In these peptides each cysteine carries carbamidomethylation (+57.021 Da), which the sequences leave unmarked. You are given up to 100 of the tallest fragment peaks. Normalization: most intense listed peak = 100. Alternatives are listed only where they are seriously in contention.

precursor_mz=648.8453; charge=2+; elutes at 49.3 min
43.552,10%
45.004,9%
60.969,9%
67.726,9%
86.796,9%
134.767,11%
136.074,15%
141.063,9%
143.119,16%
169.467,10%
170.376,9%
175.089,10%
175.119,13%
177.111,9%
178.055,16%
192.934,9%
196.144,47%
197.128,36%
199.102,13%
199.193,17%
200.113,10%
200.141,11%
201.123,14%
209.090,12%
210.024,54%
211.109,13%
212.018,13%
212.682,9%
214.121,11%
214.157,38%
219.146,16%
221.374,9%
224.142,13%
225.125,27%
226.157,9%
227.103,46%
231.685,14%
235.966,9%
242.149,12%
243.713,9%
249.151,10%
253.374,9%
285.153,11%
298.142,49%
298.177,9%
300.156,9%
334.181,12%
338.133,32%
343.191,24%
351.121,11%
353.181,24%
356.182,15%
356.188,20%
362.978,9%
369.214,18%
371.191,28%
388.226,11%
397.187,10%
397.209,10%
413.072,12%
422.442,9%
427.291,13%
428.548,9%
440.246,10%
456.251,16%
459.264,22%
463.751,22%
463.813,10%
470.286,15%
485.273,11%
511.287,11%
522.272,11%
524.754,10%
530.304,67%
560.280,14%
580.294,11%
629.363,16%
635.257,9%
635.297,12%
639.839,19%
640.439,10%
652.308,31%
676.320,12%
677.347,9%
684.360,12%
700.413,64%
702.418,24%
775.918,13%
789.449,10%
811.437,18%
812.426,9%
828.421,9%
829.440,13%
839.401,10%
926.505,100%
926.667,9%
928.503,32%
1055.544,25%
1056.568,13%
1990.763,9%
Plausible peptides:
1. QLEPEAVAAAAAR	99%
PTMs: none
Calculated mass: 1295.6834 Da
Precursor mass error: -5.6 ppm
Explained intensity: 35%
Bond coverage: 9 of 12
Protein match: Uncharacterized protein (CHLRE_11g467757v5, A0A2K3D7X7)
Residues: 474-486
Protein's organism: Chlamydomonas reinhardtii
Identified fragments:
mz,ion
175.119,y(1)
388.226,y(4)
459.264,y(5)
530.304,y(6)
629.363,y(7)
700.413,y(8)
829.440,y(9)
926.505,y(10)
463.751,y(10)++
1055.544,y(11)
242.149,b(2)
371.191,b(3)
811.437,y(9)-H2O
812.426,y(9)-NH3
224.142,b(2)-H2O
225.125,b(2)-NH3
353.181,b(3)-H2O
214.157,a(2)
343.191,a(3)
639.839,parent-H2O++
285.153,internal AAAA
300.156,internal EAV
397.209,internal PEAV

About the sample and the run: The specimen is from Chlamydomonas reinhardtii. Recorded for this sample: strain: CC-503 cw92 mt+; material: cells; extract: nuclear proteins; medium: TAP medium; time: 24 h. Proteolytic enzyme: trypsin. Measurements were performed with maXis as the instrument.